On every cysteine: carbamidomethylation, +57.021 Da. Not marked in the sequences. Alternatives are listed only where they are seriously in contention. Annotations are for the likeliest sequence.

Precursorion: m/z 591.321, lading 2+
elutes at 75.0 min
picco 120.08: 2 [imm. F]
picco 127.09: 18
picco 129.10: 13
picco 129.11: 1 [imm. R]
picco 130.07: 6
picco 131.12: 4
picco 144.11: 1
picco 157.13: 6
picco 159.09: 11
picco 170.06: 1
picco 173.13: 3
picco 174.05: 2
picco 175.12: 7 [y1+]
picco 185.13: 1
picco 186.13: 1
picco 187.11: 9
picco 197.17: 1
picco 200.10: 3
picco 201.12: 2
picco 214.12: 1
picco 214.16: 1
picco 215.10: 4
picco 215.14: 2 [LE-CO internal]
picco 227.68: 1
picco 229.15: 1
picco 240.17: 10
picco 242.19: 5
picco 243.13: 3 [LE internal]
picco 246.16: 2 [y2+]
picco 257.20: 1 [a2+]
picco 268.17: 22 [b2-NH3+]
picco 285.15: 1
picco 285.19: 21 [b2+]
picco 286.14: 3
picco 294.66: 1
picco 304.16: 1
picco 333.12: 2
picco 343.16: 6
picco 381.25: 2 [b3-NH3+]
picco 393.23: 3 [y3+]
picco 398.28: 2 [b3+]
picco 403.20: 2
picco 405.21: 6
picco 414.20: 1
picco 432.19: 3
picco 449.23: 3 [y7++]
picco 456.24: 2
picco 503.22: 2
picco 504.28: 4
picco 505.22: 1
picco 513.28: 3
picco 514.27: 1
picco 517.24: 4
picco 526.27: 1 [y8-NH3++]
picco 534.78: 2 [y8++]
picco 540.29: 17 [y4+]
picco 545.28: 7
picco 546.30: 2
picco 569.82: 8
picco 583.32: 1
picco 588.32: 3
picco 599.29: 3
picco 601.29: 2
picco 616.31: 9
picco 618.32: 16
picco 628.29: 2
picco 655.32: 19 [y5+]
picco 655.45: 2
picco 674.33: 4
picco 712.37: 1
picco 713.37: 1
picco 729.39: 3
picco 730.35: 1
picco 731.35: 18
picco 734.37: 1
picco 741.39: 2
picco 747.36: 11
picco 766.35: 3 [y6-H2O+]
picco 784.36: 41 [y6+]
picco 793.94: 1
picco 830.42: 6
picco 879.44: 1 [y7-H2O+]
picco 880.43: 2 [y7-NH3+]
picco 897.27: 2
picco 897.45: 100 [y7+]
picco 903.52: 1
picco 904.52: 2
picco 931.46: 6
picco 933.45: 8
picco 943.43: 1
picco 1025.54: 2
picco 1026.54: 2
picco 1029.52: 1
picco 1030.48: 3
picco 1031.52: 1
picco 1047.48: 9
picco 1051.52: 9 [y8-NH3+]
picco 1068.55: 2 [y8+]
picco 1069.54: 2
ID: LK(+43.01)LEDFFAR
Assignment confidence: 90%
Mods: carbamylation on K2
Calculated mass: 1180.6241 Da
Backbone bonds with an ion: 8 of 8
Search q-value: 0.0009
Protein: Glucose-6-phosphate 1-dehydrogenase (G6PD, P11413)
Residues: 96-104
Protein's organism: Homo sapiens
Neutral mass: 1180.627 Da

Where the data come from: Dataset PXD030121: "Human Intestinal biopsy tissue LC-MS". Sample from Homo sapiens. Conditions of this sample: material: colon biopsy tissue; clinical group: severe ulcerative colitis; treatment: none (no infliximab history). Protease for the digest: trypsin. Acquisition: HCD on Orbitrap Exploris 480.